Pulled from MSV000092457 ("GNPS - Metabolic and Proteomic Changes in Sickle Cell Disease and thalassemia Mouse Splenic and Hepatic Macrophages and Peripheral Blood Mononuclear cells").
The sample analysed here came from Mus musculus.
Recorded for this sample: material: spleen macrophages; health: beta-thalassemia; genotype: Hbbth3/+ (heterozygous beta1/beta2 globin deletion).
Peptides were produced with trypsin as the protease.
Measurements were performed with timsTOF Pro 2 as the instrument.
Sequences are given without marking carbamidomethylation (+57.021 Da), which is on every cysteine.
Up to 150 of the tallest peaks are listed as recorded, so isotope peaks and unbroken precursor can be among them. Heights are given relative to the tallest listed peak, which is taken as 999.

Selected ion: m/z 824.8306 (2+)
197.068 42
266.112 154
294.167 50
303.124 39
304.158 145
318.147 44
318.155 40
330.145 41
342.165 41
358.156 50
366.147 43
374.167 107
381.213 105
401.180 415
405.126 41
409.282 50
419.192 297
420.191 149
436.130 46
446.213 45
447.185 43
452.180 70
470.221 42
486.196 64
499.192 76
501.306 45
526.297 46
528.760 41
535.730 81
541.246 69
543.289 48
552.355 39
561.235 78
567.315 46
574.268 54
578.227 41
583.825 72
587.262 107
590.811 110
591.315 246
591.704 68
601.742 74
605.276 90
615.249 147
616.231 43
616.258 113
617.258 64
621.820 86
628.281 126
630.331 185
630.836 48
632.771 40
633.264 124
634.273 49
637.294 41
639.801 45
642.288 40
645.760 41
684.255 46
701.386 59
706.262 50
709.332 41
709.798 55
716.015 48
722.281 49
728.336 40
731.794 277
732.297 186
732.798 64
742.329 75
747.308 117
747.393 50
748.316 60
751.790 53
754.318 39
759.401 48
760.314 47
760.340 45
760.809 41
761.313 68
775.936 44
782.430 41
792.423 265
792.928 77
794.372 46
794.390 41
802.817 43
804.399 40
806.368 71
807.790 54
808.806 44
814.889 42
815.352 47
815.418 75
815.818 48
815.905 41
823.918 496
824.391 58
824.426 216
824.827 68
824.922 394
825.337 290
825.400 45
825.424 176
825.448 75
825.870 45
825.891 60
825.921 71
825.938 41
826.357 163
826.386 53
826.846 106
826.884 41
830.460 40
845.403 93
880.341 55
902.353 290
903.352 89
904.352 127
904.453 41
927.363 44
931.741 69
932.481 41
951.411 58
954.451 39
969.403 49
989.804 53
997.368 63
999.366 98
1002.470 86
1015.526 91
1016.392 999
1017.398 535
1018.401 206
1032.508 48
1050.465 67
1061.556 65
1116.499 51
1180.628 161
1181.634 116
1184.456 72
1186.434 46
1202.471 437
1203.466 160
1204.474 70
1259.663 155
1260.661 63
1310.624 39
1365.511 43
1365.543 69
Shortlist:
1) EGPYWNCNSCSFK	0.99
Chemical formula: C71H97N19O23S2; Theoretical neutral mass: 1647.6446 Da; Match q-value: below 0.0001; From protein: E3 SUMO-protein ligase RanBP2 (Ranbp2, Q9ERU9); Species: Mus musculus; Observed mass: 1647.647 Da; Residues the ladder does not order: S11-K13
Fragment ions: 1016.392 -> y8 | 1017.398 -> y8 iso1 | 1202.471 -> y9 | 419.192 -> a4 | 902.353 -> y7 | 731.794 -> y11++ | 1018.401 -> y8 iso2 | 732.297 -> y11++ iso1 | 1203.466 -> y9 iso1 | 266.112 -> b3-H2O | 615.249 -> b5-H2O | 628.281 -> y5 | 633.264 -> b5 | 747.308 -> b6 | 616.258 -> b5-H2O iso1 | 381.213 -> y3 | 999.366 -> y8-NH3 | 605.276 -> a5 | 903.352 -> y7 iso1 | 742.329 -> y6 | 601.742 -> y9++ | 1184.456 -> y9-H2O | 1204.474 -> y9 iso2 | 541.246 -> y4 | 1365.543 -> y10 | 824.827 -> prec++ | 761.313 -> y12++ iso2 | 617.258 -> b5-H2O iso2 | 732.798 -> y11++ iso2 | 748.316 -> b6 iso1 | 751.790 -> y12-NH3++ | 634.273 -> b5 iso1 | 815.818 -> prec-H2O++ | 760.314 -> y12++ | 318.147 -> internal GPY | 447.185 -> b4 | 760.809 -> y12++ iso1